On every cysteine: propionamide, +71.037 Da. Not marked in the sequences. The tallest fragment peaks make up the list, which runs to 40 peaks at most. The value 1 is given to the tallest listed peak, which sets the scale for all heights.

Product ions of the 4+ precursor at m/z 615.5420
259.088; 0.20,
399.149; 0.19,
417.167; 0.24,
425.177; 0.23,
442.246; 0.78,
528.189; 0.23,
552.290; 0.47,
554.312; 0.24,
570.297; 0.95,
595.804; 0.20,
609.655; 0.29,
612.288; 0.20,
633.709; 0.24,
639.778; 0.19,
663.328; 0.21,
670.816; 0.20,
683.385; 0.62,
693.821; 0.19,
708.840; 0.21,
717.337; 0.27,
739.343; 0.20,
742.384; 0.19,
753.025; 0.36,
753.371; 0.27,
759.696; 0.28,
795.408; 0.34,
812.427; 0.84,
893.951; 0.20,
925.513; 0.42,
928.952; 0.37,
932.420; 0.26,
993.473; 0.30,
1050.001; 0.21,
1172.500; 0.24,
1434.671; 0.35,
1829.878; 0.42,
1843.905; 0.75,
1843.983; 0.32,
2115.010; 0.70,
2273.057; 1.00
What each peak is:
- 442.246: y4
- 570.297: y5
- 683.385: y6
- 812.427: y7
- 925.513: y8
- 928.952: y16++
- 993.473: y17++
- 2115.010: y18
- 739.343: y19+++
- 2273.057: y20
- 552.290: y5-H2O
- 795.408: y7-NH3
ID: GEGTEEAECKKDDALELQSHAK
Match confidence: very likely
Modified residues: only the fixed ones
Error: +4.3 ppm
Source protein: A-kinase anchor protein 12 (AKAP12, Q02952)
Residues: 1306-1327
Organism: Homo sapiens

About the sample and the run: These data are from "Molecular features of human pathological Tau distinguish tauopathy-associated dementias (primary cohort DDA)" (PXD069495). The material is from Homo sapiens. Recorded for this sample: material: cerebral cortex; clinical group: Alzheimer disease; extract: sarkosyl-insoluble fraction. The digesting enzyme was trypsin. Instrument: timsTOF Pro.